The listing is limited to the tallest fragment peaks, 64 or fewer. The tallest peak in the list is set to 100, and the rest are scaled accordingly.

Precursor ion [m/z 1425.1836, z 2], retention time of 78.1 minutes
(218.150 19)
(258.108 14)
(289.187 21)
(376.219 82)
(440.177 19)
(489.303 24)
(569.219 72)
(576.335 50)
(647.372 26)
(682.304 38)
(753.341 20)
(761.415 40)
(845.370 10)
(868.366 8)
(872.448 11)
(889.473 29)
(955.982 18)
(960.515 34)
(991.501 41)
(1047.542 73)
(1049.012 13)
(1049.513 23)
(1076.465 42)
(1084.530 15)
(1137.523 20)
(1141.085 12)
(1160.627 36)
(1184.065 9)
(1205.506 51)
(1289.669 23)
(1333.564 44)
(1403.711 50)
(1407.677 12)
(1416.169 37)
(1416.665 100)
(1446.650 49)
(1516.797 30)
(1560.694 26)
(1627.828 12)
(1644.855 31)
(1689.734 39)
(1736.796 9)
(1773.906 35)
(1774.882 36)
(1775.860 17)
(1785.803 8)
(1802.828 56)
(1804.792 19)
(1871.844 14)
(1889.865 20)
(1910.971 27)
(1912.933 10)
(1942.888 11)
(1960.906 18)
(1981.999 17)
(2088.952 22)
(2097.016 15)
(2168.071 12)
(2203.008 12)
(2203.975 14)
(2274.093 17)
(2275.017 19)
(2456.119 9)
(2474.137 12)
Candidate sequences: {"(pyro)-QAEQELADAHEQLNELSAQNASISAAK": 0.99}
Calculated monoisotopic mass: 2848.3475 Da; Precursor error: +1.8 ppm; Intensity explained: 88%; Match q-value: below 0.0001; Precursor neutral mass: 2848.353 Da; Stretches of unproven order: Q1-Q4, A26-K27
Identified fragments: 1416.665 prec-NH3++, 376.219 y4, 1047.542 y11, 569.219 b5, 1802.828 b16, 1205.506 b11, 576.335 y6, 1403.711 y14, 1446.650 b13, 1333.564 b12, 1076.465 b10, 991.501 y19++, 761.415 y8, 1689.734 b15, 682.304 b6, 1416.169 prec-H2O++, 1160.627 y12, 1773.906 y17, 960.515 y10, 1644.855 y16, 1516.797 y15, 889.473 y9, 1910.971 y18, 647.372 y7, 1560.694 b14, 489.303 y5, 1289.669 y13, 1049.513 y20++ isotope, 2088.952 b19, 289.187 y3, 753.341 b7, 1137.523 b21++, 1889.865 b17, 440.177 b4, 218.150 y2, 955.982 y18++, 1981.999 y19, 1084.530 y21++, 2097.016 y20, 258.108 int. EQ, 1871.844 b17-H2O, 1049.012 y20++, 2474.137 b23, 2168.071 y21, 1627.828 y16-NH3, 1942.888 b18-H2O, 872.448 y9-NH3, 845.370 b15++, 2456.119 b23-H2O, 868.366 b8, 1785.803 b16-NH3

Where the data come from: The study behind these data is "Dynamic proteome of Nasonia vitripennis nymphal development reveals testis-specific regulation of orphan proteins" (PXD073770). Derived from Nasonia vitripennis. Protease used: trypsin. Instrument for these spectra: Q Exactive HF.